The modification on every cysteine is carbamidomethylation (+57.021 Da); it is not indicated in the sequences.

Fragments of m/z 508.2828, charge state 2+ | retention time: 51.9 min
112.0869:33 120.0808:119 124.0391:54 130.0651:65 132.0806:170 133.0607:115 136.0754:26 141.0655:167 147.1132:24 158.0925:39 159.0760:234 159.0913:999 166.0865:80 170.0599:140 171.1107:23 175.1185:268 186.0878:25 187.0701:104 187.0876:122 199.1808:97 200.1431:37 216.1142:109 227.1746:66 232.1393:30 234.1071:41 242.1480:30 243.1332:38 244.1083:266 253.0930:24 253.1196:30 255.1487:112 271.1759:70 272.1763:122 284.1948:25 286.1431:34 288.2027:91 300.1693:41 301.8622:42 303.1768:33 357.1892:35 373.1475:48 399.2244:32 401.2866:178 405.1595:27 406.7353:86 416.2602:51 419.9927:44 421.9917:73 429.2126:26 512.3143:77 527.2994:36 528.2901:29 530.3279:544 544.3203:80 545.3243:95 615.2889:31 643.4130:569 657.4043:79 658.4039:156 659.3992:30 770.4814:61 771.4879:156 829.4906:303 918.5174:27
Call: GEWLEILR
P(correct): 0.99
Modified residues: none
Error: +1.2 ppm
Cleavages seen: 6 of 7
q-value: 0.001
Observed mass: 1014.551 Da
Residues whose order the peaks leave open: G1-E2
Peak annotations: 112.0869 -> R-NH3 immonium; 158.0925 -> y1-NH3; 159.0760 -> a2; 159.0913 -> W immonium; 175.1185 -> y1; 187.0701 -> b2; 199.1808 -> internal IL-CO; 227.1746 -> internal IL; 243.1332 -> internal LE; 271.1759 -> y2-NH3; 272.1763 -> internal WL-CO; 288.2027 -> y2; 300.1693 -> internal WL; 373.1475 -> b3; 401.2866 -> y3; 406.7353 -> y6-NH3++; 429.2126 -> internal EWL; 512.3143 -> y4-H2O; 530.3279 -> y4; 643.4130 -> y5; 829.4906 -> y6

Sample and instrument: Enzyme: trypsin. Acquired on Q Exactive with HCD.